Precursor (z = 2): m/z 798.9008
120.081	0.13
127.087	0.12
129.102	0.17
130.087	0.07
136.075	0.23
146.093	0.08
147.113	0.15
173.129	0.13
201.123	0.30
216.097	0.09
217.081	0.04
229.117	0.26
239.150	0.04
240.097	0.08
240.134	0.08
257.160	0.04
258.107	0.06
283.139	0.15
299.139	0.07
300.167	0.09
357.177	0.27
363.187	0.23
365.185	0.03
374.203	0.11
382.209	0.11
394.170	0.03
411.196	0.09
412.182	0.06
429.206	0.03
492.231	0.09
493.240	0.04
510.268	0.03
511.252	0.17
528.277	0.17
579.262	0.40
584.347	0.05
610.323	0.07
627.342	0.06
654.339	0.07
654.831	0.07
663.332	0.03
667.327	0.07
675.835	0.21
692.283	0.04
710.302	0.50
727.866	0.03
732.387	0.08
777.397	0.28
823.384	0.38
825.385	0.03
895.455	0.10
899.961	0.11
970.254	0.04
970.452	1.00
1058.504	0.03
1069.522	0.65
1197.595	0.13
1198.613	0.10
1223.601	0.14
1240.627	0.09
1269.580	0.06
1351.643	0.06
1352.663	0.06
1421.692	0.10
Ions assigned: y1 at 147.113; y3 at 363.187; y4 at 492.231; y5 at 579.262; y6 at 710.302; y7 at 823.384; y8 at 970.452; y9 at 1069.522; y10 at 1240.627; b2 at 229.117; b3 at 357.177; b4 at 528.277; b5 at 627.342; y1-H2O at 129.102; y1-NH3 at 130.087; y10-NH3 at 1223.601; y11-NH3 at 1351.643; y11-H2O++ at 675.835; b4-H2O at 510.268; b4-NH3 at 511.252; b5-NH3 at 610.323; a2 at 201.123; internal SE at 217.081; internal EQ-H2O at 240.097; internal EQ at 258.107; internal QK[Carbamyl] at 300.167; internal EQK[Carbamyl]-H2O at 411.196; internal EQK[Carbamyl] at 429.206; Imm-F at 120.081
Candidates, best first: {"VEQK[Carbamyl]VFLMSESEK": "99%"}
Formula: C69H113N17O24S; Theoretical neutral mass: 1595.7865 Da; Backbone bonds with an ion: 10 of 12; Organism: Homo sapiens

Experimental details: Organism: Homo sapiens. Sample details: strain: LoVo. The peptides come from proteins digested with trypsin. Fragmentation was carried out by HCD.